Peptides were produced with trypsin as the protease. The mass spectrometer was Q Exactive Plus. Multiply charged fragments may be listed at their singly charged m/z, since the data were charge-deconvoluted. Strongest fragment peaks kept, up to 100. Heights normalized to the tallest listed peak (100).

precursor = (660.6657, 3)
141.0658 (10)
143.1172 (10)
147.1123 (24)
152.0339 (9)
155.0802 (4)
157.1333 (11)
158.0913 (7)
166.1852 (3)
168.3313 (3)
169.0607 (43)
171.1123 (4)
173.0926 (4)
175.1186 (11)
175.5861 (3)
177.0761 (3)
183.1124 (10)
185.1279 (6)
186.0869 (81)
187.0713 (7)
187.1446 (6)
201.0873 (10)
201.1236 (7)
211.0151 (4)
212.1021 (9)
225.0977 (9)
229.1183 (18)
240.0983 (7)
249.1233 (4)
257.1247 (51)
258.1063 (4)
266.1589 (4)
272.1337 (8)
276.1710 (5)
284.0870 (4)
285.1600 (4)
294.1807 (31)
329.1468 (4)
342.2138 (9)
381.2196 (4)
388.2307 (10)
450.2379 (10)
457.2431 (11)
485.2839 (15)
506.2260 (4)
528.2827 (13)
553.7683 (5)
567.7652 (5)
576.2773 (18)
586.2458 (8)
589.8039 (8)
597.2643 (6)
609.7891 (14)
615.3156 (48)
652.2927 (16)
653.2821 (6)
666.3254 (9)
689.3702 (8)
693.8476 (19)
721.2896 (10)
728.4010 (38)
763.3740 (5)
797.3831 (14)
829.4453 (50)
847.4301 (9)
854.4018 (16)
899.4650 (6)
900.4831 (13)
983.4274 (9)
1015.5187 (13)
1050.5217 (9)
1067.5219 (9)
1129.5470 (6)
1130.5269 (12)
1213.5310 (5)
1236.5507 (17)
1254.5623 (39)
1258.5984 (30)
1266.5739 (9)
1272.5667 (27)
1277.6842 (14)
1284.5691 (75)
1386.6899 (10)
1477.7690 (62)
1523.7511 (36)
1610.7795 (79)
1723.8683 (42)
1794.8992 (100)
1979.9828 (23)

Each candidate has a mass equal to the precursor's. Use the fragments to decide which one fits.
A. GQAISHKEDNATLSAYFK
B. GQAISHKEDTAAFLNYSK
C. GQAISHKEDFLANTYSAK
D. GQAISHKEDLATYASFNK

Option A: GQAISHKEDNATLSAYFK. Matches (b and y ions) = 19 for A, 13 for B, 12 for C and 12 for D.

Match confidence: 0.99
Annotation:
mz,ion
147.1123,y1
155.0802,int. AT-H2O
157.1333,int. AI-CO
158.0913,a2
169.0607,b2-NH3
173.0926,int. AT
183.1124,int. IS-H2O
185.1279,int. AI
186.0869,b2
201.1236,int. IS
225.0977,int. SH
240.0983,b3-NH3
257.1247,b3
266.1589,int. HK
276.1710,y2-H2O
294.1807,y2
457.2431,b5
528.2827,y4
567.7652,b11-NH3++
576.2773,b11++
615.3156,y5
693.8476,y12++
728.4010,y6
797.3831,y14-NH3++
829.4453,y7
900.4831,y8
1129.5470,y10
1258.5984,y11
1386.6899,y12
1523.7511,b15
1610.7795,y14
1723.8683,y15
1794.8992,y16
1979.9828,p